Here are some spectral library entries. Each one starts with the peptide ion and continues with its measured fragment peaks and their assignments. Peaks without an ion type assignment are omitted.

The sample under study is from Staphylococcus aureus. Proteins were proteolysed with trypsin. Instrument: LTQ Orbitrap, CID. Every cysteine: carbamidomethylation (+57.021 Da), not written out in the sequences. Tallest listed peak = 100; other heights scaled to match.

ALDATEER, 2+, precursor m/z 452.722
157.134: 11 <a2>, 185.129: 20 <b2>, 300.156: 14 <b3>, 304.162: 5 <y2>, 343.199: 3 <a4>, 371.193: 11 <b4>, 417.204: 3 <y7++>, 433.205: 9 <y3>, 443.719: 54 <precursor-H2O++>, 472.243: 6 <b5>
534.252: 21 <y4>, 605.290: 17 <y5>, 702.307: 4 <y6-H2O>, 720.316: 100 <y6>
Conf.: 99%